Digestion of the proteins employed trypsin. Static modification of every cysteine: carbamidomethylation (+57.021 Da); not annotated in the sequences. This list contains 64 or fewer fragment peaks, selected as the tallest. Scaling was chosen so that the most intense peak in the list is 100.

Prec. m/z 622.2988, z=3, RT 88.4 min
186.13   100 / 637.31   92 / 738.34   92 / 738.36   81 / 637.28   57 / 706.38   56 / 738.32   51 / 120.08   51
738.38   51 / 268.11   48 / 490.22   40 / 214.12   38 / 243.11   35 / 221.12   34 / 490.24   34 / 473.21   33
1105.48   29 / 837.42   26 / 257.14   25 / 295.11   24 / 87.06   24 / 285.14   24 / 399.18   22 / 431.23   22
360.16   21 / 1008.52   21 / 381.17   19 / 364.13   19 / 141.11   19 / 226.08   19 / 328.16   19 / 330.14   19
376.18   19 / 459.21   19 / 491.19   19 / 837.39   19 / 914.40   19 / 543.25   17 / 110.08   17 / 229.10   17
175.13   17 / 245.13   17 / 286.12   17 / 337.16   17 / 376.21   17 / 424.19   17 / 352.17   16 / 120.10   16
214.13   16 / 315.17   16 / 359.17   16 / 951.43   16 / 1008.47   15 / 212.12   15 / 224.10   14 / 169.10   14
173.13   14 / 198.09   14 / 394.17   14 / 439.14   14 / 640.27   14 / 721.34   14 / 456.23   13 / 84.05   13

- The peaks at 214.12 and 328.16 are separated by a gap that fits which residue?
  Gap: 114.04 | Match: asparagine (N) | Residue mass: 114.04

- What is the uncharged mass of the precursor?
  In daltons, 1863.875, from (m/z − 1.00728) × 3.

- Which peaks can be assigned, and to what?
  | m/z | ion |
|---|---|
| 186.13 | a2 |
| 214.12 | b2 |
| 245.13 | y2-NH3 |
| 328.16 | b3 |
| 330.14 | int(NQS) |
| 359.17 | y3-NH3 |
| 473.21 | y4-NH3 |
| 490.24 | y4 |
| 543.25 | b5 |
| 637.31 | y5 |
| 721.34 | y6-NH3 |
| 738.36 | y6 |
| 837.42 | y7 |
| 1008.47 | y9 |
| 1105.48 | y10-NH3 |

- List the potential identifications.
  NVNQSSLNGNVTFNNSR
Reliability: near certain, 99%
Could also be: -